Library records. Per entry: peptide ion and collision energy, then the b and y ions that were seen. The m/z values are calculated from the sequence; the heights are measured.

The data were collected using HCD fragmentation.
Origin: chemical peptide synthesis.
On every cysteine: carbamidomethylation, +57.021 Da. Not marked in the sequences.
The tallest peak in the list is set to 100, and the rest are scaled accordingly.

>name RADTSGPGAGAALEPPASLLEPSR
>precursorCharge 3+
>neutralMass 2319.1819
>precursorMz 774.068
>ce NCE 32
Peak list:
175.119 4 y(1)
343.167 6 b(7) 2+
343.172 6 b(3)
359.204 15 y(3)
371.678 5 b(8) 2+
407.196 10 b(9) 2+
435.707 32 b(10) 2+
471.225 29 b(11) 2+
485.272 10 y(9) 2+
488.246 5 y(4)
506.744 18 b(12) 2+
531.252 2 b(5)
533.798 82 y(10) 2+
563.286 4 b(13) 2+
588.274 7 b(6)
601.330 8 y(5)
627.807 1 b(14) 2+
714.414 4 y(6)
742.348 5 b(8)
801.446 8 y(7)
813.385 7 b(9)
870.406 12 b(10)
872.484 6 y(8)
941.444 16 b(11)
969.536 23 y(9)
1012.481 39 b(12)
1066.589 100 y(10)
1125.565 8 b(13)
1195.632 13 y(11)
1254.607 36 b(14)
1308.716 5 y(12)

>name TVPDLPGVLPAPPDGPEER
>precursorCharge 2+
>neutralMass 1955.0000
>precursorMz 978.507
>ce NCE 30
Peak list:
175.119 6 y(1)
201.123 6 b(2)
298.176 7 b(3)
304.162 3 y(2)
526.287 4 b(5)
532.754 3 y(10) 2+
587.278 44 y(5)
589.296 3 y(11) 2+
623.340 3 b(6)
715.867 24 y(14) 2+
772.409 7 y(15) 2+
799.358 5 y(7)
878.449 10 y(17) 2+
896.411 28 y(8)
967.448 5 y(9)
1064.501 100 y(10)
1177.585 30 y(11)
1276.653 3 y(12)
1333.675 9 y(13)
1430.727 52 y(14)
1658.838 4 y(16)

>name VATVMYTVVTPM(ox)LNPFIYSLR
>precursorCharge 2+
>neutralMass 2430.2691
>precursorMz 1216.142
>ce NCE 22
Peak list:
375.235 9 y(3)
502.269 7 b(5)
538.298 15 y(4)
665.333 7 b(6)
766.380 12 b(7)
865.449 25 b(8)
895.504 15 y(7)
964.517 24 b(9)
965.511 15 y(16) 2+
1009.547 9 y(8)
1065.565 24 b(10)
1366.719 100 y(11)
1467.766 72 y(12)
1566.835 47 y(13)
1665.903 9 y(14)
1766.951 9 y(15)

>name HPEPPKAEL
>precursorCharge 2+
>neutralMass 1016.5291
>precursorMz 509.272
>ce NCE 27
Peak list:
132.102 8 y(1)
235.119 47 b(2)
261.145 7 y(2)
327.695 4 y(6) 2+
332.182 6 y(3)
343.685 8 b(6) 2+
364.162 15 b(3)
379.203 11 b(7) 2+
440.742 100 y(8) 2+
443.725 52 b(8) 2+
557.329 4 y(5)
558.267 4 b(5)
654.382 88 y(6)
686.362 9 b(6)
757.399 12 b(7)
783.425 16 y(7)
880.477 53 y(8)

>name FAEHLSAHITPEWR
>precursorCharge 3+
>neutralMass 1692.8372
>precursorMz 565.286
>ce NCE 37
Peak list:
175.119 25 y(1)
219.113 25 b(2)
294.150 18 y(4) 2+
344.674 2 y(5) 2+
348.155 1 b(3)
361.198 87 y(2)
447.217 28 b(8) 2+
469.746 10 y(7) 2+
485.214 10 b(4)
490.241 9 y(3)
548.780 4 y(9) 2+
554.283 4 b(10) 2+
587.294 100 y(4)
598.298 12 b(5)
605.322 10 y(10) 2+
673.852 6 y(11) 2+
685.330 10 b(6)
688.341 83 y(5)
756.367 27 b(7)
773.892 4 y(13) 2+
801.425 47 y(6)
893.426 13 b(8)
938.484 14 y(7)
1009.521 7 y(8)
1096.553 21 y(9)
1107.558 1 b(10)
1209.637 9 y(10)

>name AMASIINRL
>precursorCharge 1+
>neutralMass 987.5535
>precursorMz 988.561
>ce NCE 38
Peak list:
203.085 73 b(2)
274.122 54 b(3)
288.203 14 y(2)
361.154 100 b(4)
402.246 19 y(3)
474.238 25 b(5)
515.330 9 y(4)
628.414 9 y(5)
786.483 9 y(7)
857.466 26 b(8)

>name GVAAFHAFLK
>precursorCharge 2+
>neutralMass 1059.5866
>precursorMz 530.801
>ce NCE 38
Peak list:
147.113 75 y(1)
157.097 97 b(2)
228.134 79 b(3)
260.197 31 y(2)
299.171 19 b(4)
308.184 14 y(5) 2+
381.719 30 y(6) 2+
407.265 25 y(3)
417.237 40 y(7) 2+
452.756 71 y(8) 2+
478.302 48 y(4)
502.290 4 y(9) 2+
583.299 10 b(6)
615.361 49 y(5)
654.336 16 b(7)
762.430 54 y(6)
801.404 16 b(8)
833.467 48 y(7)
904.504 100 y(8)
914.488 6 b(9)

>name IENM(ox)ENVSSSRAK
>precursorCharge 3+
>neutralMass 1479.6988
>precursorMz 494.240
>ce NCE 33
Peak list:
147.113 48 y(1)
218.150 7 y(2)
243.134 24 b(2)
424.733 13 y(8) 2+
489.254 26 y(9) 2+
548.315 26 y(5)
619.793 41 y(11) 2+
635.347 100 y(6)
684.315 41 y(12) 2+
734.416 13 y(7)
747.298 17 b(6)
848.458 16 y(8)
977.501 17 y(9)